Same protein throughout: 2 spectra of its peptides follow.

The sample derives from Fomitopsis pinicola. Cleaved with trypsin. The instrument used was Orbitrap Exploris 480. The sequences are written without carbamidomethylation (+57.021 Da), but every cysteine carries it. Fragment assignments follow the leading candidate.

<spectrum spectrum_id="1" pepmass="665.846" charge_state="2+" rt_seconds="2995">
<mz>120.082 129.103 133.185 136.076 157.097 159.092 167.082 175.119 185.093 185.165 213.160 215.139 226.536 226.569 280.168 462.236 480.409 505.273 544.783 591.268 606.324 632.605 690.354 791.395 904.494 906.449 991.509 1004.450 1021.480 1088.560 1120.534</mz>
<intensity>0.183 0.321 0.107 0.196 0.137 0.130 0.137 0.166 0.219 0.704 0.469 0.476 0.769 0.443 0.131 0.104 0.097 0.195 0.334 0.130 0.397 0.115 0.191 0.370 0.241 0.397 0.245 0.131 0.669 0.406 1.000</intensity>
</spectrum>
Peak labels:
175.119 y1
462.236 y4
591.268 y5
690.354 y6
791.395 y7
991.509 y9
1088.560 y10
544.783 y10^2
215.139 a2
Call: EIPSLTVESEAR
Certainty: confident, 99%

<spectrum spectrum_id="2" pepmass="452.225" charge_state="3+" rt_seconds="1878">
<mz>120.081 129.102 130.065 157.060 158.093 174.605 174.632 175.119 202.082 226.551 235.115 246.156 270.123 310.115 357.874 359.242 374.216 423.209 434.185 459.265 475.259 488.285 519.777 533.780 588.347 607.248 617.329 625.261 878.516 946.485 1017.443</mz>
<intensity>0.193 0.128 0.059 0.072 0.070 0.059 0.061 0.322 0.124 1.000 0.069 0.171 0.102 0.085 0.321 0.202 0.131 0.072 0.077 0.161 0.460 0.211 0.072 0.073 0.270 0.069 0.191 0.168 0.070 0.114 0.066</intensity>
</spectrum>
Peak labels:
175.119 y1
246.156 y2
359.242 y3
488.285 y4
617.329 y5
946.485 y8
625.261 b6
158.093 y1-NH3
607.248 b6-H2O
129.102 a2
310.115 int(GDH)
Call: VGDHSEIEELAR
Certainty: confident, 99%

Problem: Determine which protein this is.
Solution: ornithine carbamoyltransferase (FOMPIDRAFT_1024036, S8E9E7, Fomitopsis schrenkii).

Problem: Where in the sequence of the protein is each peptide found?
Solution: VGDHSEIEELAR (123-134), EIPSLTVESEAR (162-173).

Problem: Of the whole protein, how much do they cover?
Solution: 24 of the 382 residues, or 6%.